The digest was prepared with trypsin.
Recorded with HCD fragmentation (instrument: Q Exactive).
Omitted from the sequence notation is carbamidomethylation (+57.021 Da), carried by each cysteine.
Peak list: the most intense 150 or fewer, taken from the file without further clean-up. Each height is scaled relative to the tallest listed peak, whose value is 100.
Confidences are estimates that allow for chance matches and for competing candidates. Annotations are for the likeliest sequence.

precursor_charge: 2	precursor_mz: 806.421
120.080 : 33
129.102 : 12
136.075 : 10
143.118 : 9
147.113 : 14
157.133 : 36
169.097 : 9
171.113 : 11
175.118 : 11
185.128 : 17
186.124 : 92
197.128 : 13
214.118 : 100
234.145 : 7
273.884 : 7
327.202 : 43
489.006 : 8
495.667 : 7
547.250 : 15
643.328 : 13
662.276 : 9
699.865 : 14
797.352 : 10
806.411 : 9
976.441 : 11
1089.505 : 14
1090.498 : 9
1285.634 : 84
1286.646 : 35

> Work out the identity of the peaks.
[(175.118, "y1 +R"), (547.250, "y5"), (662.276, "y6 +D"), (976.441, "y9 +NSI"), (1089.505, "y10 +L"), (1285.634, "y12 +PV"), (643.328, "y12++"), (699.865, "y13++ +L"), (214.118, "b2 +NV"), (327.202, "b3 +L"), (186.124, "a2"), (197.128, "internal PV"), (1286.646, "y12 13C")]

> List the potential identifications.
NVLPVLNSIDGEGER (near certain)